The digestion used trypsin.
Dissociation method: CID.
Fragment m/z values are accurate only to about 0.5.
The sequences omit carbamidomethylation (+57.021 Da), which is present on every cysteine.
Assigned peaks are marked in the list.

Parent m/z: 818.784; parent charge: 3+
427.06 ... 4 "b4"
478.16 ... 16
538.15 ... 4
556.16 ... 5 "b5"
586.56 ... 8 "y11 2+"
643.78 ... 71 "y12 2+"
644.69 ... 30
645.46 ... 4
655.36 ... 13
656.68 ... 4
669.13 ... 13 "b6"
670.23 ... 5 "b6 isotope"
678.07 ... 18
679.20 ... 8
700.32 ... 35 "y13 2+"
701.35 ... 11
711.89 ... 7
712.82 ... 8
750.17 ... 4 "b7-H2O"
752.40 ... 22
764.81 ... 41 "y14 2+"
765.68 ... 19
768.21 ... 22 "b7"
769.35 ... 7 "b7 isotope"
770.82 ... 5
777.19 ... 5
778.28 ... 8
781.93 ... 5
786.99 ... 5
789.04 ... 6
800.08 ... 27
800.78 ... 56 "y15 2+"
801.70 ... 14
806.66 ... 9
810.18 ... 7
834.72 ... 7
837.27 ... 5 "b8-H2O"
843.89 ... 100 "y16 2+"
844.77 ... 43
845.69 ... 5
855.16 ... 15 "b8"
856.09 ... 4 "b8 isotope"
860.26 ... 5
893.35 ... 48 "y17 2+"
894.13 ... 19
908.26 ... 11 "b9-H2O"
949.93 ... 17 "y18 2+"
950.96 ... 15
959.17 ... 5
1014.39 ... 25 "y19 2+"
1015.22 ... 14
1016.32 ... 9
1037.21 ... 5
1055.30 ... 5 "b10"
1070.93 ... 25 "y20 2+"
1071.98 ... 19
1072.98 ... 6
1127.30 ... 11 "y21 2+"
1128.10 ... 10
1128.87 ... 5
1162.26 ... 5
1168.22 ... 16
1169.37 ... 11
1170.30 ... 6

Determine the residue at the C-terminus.
K (lysine).

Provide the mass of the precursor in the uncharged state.
2453.330 Da, i.e. (m/z − 1.00728) × 3.

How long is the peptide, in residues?
The peptide has 23 residues.

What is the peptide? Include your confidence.
SLLLELVSAELNPETGSEKPTVK
Assignment confidence: 0.99